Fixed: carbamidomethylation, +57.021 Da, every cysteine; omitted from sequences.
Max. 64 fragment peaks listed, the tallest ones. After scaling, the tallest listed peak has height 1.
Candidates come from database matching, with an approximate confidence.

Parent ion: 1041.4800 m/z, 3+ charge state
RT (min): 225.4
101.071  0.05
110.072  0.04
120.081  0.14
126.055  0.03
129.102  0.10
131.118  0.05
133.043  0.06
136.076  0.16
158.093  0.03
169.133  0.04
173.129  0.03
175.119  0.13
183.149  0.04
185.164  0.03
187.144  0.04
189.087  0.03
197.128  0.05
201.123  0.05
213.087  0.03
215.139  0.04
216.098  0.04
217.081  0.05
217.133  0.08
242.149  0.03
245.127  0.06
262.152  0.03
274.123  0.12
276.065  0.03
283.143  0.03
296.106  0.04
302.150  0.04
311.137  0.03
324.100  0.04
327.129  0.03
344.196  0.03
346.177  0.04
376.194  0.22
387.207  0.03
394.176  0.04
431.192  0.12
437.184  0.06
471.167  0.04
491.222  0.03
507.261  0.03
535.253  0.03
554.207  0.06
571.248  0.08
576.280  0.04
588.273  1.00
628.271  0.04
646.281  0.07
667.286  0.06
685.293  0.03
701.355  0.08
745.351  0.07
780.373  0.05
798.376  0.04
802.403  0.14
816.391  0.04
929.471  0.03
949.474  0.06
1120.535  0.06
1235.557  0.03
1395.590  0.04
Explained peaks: y1 = 175.119, y2 = 262.152, y3 = 376.194, y4 = 491.222, y5 = 588.273, y6 = 701.355, y7 = 802.403, y8 = 949.474, y10 = 1120.535, y11 = 1235.557, y12 = 1395.590, b2 = 274.123, b3 = 437.184, b5 = 685.293, b6 = 798.376, y1-NH3 = 158.093, y2-NH3 = 245.127, y5-NH3 = 571.248, b5-H2O = 667.286, b6-H2O = 780.373, int. TL-CO = 187.144, int. ES-CO = 189.087, int. TL-H2O = 197.128, int. PD = 213.087, int. TL = 215.139, int. ES = 217.081, int. CD = 276.065, int. YF-CO = 283.143, int. CY-CO = 296.106, int. PFG = 302.150, int. YF = 311.137, int. CY = 324.100, int. PDN = 327.129, int. PFGE = 431.192, int. CYF = 471.167, immonium F = 120.081, immonium C(cam) = 133.043, immonium Y = 136.076
Peptide call: LCYFTLPFGESQ(deam)VAICDGNFTIPDNSR
How sure: 85%
Close rivals: LCYFTLPFGESQVAICDGNFTIPDNSR via the M+1 peak - 10%
Modified residues: deamidation on Q12
Theoretical neutral mass: 3121.4161 Da
Intensity explained: 74%
Protein match: AP2-associated protein kinase 1 (AAK1, Q2M2I8)
Organism: Homo sapiens
Order not fixed by the main ion series: L1-C2, F4-T5, P7-I15, G18-N19

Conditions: Source organism: Homo sapiens. Conditions of this sample: material: peripheral blood mononuclear cells; treatment: inflammatory stimulation; extract: nuclear proteins; method: Q Exactive LC-MS/MS. Protease for the digest: trypsin. Fragmentation type: HCD.